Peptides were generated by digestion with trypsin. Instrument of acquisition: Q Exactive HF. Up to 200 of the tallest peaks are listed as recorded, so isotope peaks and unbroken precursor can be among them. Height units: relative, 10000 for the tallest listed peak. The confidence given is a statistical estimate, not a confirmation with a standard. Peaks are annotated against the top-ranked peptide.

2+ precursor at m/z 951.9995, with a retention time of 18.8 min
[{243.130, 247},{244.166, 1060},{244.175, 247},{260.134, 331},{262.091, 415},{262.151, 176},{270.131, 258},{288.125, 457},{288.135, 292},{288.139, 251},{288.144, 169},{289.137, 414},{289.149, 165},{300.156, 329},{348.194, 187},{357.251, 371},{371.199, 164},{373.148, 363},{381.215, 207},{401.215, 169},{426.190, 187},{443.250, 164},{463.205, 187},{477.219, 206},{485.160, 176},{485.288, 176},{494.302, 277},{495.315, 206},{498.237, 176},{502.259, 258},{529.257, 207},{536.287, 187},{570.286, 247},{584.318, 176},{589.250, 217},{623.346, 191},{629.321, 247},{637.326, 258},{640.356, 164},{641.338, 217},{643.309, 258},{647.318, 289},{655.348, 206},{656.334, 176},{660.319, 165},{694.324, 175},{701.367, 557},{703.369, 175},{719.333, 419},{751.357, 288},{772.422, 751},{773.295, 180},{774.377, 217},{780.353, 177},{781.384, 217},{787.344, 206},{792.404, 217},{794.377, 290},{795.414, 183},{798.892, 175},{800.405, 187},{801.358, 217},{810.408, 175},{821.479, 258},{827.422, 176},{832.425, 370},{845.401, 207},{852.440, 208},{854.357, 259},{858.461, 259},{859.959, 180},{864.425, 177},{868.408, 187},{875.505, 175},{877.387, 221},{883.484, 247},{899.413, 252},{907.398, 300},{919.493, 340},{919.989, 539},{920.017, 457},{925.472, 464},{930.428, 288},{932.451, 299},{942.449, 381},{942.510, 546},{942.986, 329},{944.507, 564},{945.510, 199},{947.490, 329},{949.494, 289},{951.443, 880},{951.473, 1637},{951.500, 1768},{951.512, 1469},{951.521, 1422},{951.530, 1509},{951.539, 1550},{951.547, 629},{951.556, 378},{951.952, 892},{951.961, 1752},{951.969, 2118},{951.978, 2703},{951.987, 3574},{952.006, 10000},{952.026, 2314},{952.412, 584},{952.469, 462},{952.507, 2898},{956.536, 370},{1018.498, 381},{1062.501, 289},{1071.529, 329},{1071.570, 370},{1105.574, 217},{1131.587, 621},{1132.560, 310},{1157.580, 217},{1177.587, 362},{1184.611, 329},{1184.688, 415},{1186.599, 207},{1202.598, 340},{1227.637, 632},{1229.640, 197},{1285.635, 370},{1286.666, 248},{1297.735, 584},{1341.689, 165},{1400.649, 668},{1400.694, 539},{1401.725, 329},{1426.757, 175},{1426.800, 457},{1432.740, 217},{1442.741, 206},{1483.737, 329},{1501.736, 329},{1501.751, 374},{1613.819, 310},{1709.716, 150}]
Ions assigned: {"244.166": "y2", "300.156": "internal IDA", "357.251": "y3", "373.148": "b3-NH3", "443.250": "y9 2+", "477.219": "b4", "536.287": "y11 2+", "584.318": "y12-NH3 2+", "637.326": "b12 2+", "640.356": "y13-H2O 2+", "719.333": "b6", "772.422": "y8", "832.425": "b7", "930.428": "b8-NH3", "942.986": "precursor-H2O 2+", "956.536": "y10", "1018.498": "b9", "1071.570": "y11", "1131.587": "b10", "1184.611": "b11-H2O", "1202.598": "b11", "1297.735": "y13", "1426.800": "y14"}
Sequences that fit:
* M(ox)NKSELIDAIAASADLPK, probability 50%
* M(ox)NKSELIDAIAASADIPK, probability 50%
Leucine and isoleucine cannot be told apart here.
Observed mass: 1901.984 Da